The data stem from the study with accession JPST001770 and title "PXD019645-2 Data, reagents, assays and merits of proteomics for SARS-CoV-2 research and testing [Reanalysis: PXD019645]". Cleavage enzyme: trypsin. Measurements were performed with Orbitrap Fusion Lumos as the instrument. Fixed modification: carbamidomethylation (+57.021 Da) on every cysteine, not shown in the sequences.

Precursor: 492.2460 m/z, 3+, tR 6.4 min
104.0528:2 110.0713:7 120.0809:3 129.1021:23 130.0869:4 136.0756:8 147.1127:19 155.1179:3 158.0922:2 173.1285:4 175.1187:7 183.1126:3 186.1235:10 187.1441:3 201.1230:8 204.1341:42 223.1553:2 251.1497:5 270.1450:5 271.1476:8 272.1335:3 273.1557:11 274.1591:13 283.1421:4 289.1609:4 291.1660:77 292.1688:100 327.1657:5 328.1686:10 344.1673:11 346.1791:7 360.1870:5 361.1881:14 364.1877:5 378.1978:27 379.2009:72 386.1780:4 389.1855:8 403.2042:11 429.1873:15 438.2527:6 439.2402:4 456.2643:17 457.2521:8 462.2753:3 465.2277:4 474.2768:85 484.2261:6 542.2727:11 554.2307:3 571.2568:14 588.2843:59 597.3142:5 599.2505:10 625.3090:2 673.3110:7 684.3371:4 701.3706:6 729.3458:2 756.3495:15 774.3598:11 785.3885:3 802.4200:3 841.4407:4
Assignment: YQHLMTINANNR - 0.99
Modifications: none
Error: +1.0 ppm
Explained intensity: 25%
Bonds covered: 8 of 11
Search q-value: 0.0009
Neutral mass: 1473.716 Da
Stretches of unproven order: Y1-H3, N8-A9
Explained peaks:
104.05 immonium M
110.07 immonium H
136.08 immonium Y
158.09 y1-NH3
175.12 y1
272.13 y2-NH3
289.16 y2
328.17 int. LMT-H2O
346.18 int. LMT
386.18 y3-NH3
403.20 y3
429.19 b3
542.27 b4
571.26 y5-NH3
588.28 y5
673.31 b5
684.34 y6-NH3
701.37 y6
756.35 b6-H2O
774.36 b6
785.39 y7-NH3
802.42 y7